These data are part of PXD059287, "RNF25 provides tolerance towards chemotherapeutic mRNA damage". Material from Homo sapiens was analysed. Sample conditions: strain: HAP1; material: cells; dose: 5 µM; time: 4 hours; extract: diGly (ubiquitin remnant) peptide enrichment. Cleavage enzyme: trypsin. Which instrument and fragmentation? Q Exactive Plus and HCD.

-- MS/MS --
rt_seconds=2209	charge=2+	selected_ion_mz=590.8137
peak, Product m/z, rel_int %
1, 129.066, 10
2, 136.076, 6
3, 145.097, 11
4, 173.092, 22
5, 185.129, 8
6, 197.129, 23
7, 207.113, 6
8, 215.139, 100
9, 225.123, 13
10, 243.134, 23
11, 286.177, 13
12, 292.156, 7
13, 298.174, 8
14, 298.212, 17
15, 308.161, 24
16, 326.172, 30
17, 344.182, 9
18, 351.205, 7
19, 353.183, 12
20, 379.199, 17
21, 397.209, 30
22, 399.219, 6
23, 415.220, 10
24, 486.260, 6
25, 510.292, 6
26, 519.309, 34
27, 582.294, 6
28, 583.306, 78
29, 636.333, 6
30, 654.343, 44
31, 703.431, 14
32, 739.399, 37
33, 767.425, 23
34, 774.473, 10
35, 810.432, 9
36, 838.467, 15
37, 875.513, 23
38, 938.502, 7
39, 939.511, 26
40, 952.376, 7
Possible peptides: {"EIQAPASADIR(+10)": 0.99}
Mods: a heavy SILAC label on R11
Formula: C43[13C]6H83N11[15N]4O18
Calculated mass: 1179.6123 Da
Neutral mass: 1179.613 Da
Interpreted peaks: 185.129: y1 | 298.212: y2 | 739.399: y7 | 810.432: y8 | 938.502: y9 | 243.134: b2 | 397.209: y8-NH3(2+) | 225.123: b2-H2O | 353.183: b3-H2O | 215.139: a2 | 582.294: precursor-NH3(2+)